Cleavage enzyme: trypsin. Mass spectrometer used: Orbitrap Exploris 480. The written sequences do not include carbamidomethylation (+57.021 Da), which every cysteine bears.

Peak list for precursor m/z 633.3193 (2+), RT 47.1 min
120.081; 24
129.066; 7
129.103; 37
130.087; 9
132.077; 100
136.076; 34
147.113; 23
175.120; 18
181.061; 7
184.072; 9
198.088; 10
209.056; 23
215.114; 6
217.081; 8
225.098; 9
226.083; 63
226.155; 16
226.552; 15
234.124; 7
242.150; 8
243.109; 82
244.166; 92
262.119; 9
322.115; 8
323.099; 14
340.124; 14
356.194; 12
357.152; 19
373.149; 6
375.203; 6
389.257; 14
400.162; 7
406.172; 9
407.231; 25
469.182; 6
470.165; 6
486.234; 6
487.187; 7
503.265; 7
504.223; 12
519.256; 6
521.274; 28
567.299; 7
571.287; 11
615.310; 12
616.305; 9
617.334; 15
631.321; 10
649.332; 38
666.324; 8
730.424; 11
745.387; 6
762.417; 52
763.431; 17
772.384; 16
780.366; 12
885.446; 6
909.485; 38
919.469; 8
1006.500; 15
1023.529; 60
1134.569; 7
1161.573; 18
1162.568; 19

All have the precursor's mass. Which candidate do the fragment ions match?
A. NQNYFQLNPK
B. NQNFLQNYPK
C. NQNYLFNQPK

Select B (NQNFLQNYPK). Matched b and y ion counts: 6 for A, 11 for B and 7 for C.

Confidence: secure, 99%
Fragment matches:
ion	m/z
immonium F	120.081
y1-H2O	129.103
y1-NH3	130.087
immonium Y	136.076
y1	147.113
a2	215.114
b2-H2O	225.098
b2-NH3	226.083
y2-H2O	226.155
internal NF-CO	234.124
internal LQ	242.150
b2	243.109
y2	244.166
internal NF	262.119
b3-NH3	340.124
internal LQN	356.194
b3	357.152
internal NFL	375.203
internal QNY	406.172
y3	407.231
y4-H2O	503.265
b4	504.223
internal LQNY	519.256
y4	521.274
y5	649.332
y6-NH3	745.387
y6	762.417
y7	909.485
y8-NH3	1006.500
y8	1023.529
y9-NH3	1134.569